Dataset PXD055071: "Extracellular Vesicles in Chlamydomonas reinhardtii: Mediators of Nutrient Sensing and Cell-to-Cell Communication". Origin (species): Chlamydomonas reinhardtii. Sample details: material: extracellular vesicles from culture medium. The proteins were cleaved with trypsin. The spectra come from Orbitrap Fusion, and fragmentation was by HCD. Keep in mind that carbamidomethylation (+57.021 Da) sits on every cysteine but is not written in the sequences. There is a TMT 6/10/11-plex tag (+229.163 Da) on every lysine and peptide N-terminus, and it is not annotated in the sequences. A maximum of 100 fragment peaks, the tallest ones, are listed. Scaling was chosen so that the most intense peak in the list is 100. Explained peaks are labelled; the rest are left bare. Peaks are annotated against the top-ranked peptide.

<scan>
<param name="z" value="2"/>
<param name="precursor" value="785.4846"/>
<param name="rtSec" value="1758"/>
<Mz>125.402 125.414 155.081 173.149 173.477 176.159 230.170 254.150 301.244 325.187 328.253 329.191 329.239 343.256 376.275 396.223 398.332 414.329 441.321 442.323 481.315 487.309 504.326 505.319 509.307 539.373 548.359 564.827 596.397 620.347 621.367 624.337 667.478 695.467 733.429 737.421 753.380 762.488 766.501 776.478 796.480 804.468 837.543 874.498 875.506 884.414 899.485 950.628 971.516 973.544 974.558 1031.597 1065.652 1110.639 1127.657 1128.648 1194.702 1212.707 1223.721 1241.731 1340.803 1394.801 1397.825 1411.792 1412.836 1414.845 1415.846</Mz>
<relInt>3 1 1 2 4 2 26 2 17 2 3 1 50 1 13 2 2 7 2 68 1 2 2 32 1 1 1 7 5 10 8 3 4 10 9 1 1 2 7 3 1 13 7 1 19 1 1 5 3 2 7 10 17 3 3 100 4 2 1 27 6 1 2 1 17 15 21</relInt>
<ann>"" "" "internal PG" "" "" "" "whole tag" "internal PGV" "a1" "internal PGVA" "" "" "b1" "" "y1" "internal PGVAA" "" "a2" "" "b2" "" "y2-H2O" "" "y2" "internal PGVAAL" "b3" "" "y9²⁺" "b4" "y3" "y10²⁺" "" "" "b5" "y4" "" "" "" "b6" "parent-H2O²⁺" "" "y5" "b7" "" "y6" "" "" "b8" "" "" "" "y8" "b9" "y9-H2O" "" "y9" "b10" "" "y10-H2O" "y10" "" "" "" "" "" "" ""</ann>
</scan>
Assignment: VLPGVAALDEK 0.99
Modifications: only the fixed ones; Formula: C66[13C]8H126N14[15N]2O20; Monoisotopic mass: 1568.9543 Da; Error: +0.2 ppm; Share of listed intensity explained: 80%; Bond coverage: 10 of 10; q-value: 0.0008